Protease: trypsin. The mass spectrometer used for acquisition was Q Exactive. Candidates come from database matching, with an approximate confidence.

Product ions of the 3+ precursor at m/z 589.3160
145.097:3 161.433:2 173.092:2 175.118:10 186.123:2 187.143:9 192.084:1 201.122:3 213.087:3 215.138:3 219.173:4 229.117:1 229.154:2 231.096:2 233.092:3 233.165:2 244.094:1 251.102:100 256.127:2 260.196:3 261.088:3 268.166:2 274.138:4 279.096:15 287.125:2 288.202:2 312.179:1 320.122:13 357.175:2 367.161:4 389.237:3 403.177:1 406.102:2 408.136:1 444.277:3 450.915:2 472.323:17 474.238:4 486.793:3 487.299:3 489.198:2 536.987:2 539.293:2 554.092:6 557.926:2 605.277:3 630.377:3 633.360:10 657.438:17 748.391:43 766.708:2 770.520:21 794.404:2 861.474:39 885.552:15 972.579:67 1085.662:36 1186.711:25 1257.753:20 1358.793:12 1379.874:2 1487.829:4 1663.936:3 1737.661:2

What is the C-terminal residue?
It is arginine (R).

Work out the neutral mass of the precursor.
Subtract 1.00728 from the m/z and multiply the result by 3: 1764.926 Da.

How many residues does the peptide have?
It contains 15 residues.

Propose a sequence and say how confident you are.
DYETATLSDIK[+57.0215]ALIR
Probability: 0.90

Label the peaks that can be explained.
ion	m/z
int(TA-CO)	145.10
int(TA)	173.09
y1	175.12
int(TL-CO)	187.14
int(LS)	201.12
int(ET-H2O)	213.09
int(TL)	215.14
int(DI)	229.12
int(ET)	231.10
a2	251.10
int(TAT-H2O)	256.13
b2-H2O	261.09
int(TAT)	274.14
b2	279.10
y2	288.20
b3	408.14
y4	472.32
y8++	486.79
y8++ 13C	487.30
y5	657.44
y6	770.52
y7	885.55
y8	972.58
y9	1085.66
y10	1186.71
y11	1257.75
y12	1358.79
y13	1487.83